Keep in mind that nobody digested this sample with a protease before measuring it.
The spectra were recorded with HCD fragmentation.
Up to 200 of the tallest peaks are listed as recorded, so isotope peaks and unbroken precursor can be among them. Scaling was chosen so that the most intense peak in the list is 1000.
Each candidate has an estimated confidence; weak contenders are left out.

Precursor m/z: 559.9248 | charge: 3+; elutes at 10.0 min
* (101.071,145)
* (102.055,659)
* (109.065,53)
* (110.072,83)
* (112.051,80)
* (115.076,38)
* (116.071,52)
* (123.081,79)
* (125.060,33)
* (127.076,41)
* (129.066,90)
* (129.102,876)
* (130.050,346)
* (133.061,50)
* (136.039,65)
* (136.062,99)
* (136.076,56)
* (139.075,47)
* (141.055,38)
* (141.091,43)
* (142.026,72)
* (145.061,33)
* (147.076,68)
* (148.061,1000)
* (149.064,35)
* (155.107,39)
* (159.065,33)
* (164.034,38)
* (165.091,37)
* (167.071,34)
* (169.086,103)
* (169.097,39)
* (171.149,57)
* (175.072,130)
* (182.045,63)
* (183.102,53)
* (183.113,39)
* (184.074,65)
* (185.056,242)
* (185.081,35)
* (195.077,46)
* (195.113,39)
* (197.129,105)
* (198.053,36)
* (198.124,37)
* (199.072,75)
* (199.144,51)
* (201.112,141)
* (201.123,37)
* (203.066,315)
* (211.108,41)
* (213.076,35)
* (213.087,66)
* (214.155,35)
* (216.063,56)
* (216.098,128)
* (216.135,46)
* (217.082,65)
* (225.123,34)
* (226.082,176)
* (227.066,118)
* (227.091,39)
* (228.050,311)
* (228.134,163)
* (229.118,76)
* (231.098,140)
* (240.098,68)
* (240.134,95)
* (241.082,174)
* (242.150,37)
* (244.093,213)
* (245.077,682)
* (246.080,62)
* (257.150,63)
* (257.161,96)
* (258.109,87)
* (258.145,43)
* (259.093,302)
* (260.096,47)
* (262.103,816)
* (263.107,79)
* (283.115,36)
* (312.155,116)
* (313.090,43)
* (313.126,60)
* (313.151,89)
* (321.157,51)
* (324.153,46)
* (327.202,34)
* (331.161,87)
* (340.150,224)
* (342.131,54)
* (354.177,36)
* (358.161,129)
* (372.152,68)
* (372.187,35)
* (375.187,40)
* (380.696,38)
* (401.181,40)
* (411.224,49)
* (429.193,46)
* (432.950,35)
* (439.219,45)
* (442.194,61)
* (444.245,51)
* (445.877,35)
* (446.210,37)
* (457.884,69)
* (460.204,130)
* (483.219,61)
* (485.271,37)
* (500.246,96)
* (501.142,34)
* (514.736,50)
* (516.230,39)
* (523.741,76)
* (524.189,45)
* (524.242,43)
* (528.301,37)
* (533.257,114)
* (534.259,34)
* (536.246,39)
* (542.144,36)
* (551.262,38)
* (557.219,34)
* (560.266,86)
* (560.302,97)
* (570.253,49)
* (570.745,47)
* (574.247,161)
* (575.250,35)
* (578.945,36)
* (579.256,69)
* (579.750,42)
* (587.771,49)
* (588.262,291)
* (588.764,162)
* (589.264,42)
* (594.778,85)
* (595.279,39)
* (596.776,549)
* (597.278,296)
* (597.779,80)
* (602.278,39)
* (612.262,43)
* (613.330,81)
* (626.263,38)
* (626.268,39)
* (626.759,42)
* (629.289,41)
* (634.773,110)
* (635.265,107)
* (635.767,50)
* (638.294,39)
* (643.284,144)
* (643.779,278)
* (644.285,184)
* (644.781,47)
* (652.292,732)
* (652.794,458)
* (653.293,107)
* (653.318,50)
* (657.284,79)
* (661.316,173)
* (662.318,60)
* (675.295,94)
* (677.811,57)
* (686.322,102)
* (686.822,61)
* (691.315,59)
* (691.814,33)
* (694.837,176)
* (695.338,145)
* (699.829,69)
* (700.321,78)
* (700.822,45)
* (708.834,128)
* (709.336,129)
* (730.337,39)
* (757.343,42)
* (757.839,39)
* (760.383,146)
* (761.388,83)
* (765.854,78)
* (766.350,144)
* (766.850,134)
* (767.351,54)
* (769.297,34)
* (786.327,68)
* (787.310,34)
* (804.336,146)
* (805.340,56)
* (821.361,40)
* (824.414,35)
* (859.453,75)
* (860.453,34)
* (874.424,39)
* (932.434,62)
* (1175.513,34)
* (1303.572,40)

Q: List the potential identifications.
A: DSKENTEKNEQINE
Chance of being right: 99%

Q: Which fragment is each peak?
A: y1 148.061; y2 262.103; b11^2+ 652.292; y2-NH3 245.077; imm(E) 102.055; b11^2+ iso1 652.794; y1-H2O 130.050; b2 203.066; b10^2+ 588.262; b11-NH3^2+ 643.779; b2-H2O 185.056; y2-H2O 244.093; b11-NH3^2+ iso1 644.285; int IN 228.134; b10^2+ iso1 588.764; b5 574.247; b7 804.336; imm(Q) 101.071; b13^2+ iso1 766.350; b11-H2O^2+ 643.284; int TE 231.098; b13^2+ iso2 766.850; a2 175.072; b4 460.204; y3-NH3 358.161; b12^2+ iso1 709.336; int NT 216.098; b12^2+ 708.834; b11^2+ iso2 653.293; int KNEQ 500.246; int KE-H2O 240.134; b6 675.295; b3-H2O 313.151; b3 331.161; int EQ 258.109; y2 iso1 263.107; b6-H2O 657.284; b12-NH3^2+ 700.321; b13^2+ 765.854; b9^2+ 523.741; b12-H2O^2+ 699.829; b10-H2O^2+ 579.256; b7-H2O 786.327; int NEQ 372.152; int EQ-H2O 240.098; int TE-H2O 213.087; b8 932.434; y2-NH3 iso1 246.080; b4-H2O 442.194; b7 iso1 805.340; b13^2+ iso3 767.351; b9-H2O^2+ 514.736; b11-NH3^2+ iso2 644.781; int SK 216.135; b12-NH3^2+ iso1 700.822; int KE 258.145; b9^2+ iso1 524.242; b13-NH3^2+ 757.343; b10^2+ iso2 589.264; b10-NH3^2+ 579.750; y3 375.187; b11 1303.572; b13-NH3^2+ iso1 757.839; y7 874.424; int SK-H2O 198.124; int QI 242.150; int KEN-H2O 354.177; b5 iso1 575.250; int KEN 372.187; y1 iso1 149.064; int QI-CO 214.155; b5-NH3 557.219; b10 1175.513; b7-NH3 787.310

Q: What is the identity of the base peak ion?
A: At m/z 148.061 the ion is y1, which denotes the last residue (E), charge 1+.